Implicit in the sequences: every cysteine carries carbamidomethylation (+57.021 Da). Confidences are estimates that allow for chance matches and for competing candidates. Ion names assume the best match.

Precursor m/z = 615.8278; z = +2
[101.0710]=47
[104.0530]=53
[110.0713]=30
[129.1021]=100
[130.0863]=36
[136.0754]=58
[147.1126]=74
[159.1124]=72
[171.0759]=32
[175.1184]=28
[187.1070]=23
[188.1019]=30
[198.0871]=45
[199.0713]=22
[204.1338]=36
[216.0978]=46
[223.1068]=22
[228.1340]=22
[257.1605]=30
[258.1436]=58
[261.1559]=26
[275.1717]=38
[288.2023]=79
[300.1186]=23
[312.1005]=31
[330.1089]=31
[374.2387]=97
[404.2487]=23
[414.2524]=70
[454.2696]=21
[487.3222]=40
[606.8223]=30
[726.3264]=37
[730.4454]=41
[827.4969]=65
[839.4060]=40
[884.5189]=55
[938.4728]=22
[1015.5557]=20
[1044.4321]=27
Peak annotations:
y(1) +K: 147.11
y(2) +Q: 275.17
y(3) +V: 374.24
y(4) +I: 487.32
y(7) +GSV: 730.45
y(8) +P: 827.50
y(8)^2+: 414.25
y(9) +G: 884.52
y(10) +M: 1015.56
b(2) +QS: 216.10
y(1)-18: 129.10
y(1)-17: 130.09
y(2)-18: 257.16
y(2)-17: 258.14
b(2)-18: 198.09
b(2)-17: 199.07
b(3)-17: 330.11
b(8)-18: 726.33
b(9)-18: 839.41
b(10)-18: 938.47
a(1): 101.07
a(2): 188.10
precursor-18^2+: 606.82
SV-28 internal: 159.11
SV internal: 187.11
VQ internal: 228.13
imm M: 104.05
Best candidate: QSMGPGSVIVQK 0.99
Error: -2.2 ppm
Matched intensity: 74%
Bond coverage: 8 of 11
Protein: IF rod domain-containing protein (DPMN_148572, A0A9D4FB47)
Precursor neutral mass: 1229.641 Da
Residues the ladder does not order: Q1-S2, G6-V8

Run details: Source species: Dreissena rostriformis bugensis. Digestive gland lysed in urea/thiourea/CHAPS buffer, sonicated, reduced, alkylated and trypsin-digested in solution; nano-LC on PepMap C18 (50 cm) with 170 min gradient; Q Exactive HF-X data-dependent acquisition, top 15. Sample conditions: material: digestive gland. Digest: trypsin. Analysis was carried out on Q Exactive HF-X.